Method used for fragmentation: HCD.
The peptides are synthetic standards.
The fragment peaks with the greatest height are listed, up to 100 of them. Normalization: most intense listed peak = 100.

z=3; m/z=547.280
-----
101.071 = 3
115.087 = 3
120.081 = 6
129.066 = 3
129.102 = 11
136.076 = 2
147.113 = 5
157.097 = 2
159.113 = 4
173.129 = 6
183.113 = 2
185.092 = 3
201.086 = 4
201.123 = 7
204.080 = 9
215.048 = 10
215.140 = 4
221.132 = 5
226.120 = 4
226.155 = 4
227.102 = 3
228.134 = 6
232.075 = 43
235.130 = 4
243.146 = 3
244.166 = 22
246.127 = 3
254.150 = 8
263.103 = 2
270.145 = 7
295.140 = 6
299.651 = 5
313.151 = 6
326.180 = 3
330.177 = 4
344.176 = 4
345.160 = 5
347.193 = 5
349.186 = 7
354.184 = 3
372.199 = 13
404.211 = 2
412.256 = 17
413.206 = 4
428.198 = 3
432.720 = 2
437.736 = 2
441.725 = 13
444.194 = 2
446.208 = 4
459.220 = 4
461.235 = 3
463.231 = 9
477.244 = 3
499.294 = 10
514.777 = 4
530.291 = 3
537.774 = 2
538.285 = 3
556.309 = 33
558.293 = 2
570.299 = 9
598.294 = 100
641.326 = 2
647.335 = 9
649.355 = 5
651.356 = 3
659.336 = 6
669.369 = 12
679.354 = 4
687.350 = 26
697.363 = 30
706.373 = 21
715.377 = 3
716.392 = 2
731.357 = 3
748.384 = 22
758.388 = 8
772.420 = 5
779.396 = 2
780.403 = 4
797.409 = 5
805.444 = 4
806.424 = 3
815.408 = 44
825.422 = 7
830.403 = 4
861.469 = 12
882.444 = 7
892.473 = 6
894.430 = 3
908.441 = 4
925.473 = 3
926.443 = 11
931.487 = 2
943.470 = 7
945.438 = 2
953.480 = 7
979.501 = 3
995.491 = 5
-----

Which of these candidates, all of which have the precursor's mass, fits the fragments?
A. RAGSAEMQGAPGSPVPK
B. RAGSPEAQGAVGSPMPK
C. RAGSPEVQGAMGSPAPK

C, i.e. RAGSPEVQGAMGSPAPK.

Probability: 0.99
Fragment ions: 101.071 (Imm-Q) | 129.066 (int AG) | 129.102 (y1-H2O) | 147.113 (y1) | 157.097 (int SP-CO) | 185.092 (int SP) | 226.155 (y2-H2O) | 227.102 (int PE) | 228.134 (int VQ) | 235.130 (b5++) | 244.166 (y2) | 270.145 (y6-NH3++) | 299.651 (b6++) | 313.151 (int AGSP) | 344.176 (y7++) | 349.186 (b7++) | 372.199 (b4) | 404.211 (b8-H2O++) | 412.256 (y4) | 413.206 (int SPEV) | 432.720 (b9-H2O++) | 441.725 (b9++) | 463.231 (y10-H2O++) | 477.244 (b10++) | 556.309 (y6) | 570.299 (a6) | 598.294 (b6) | 669.369 (a7) | 679.354 (b7-H2O) | 687.350 (y7) | 697.363 (b7) | 758.388 (y8) | 815.408 (y9) | 825.422 (b8) | 882.444 (b9) | 926.443 (y10-NH3) | 943.470 (y10) | 953.480 (b10)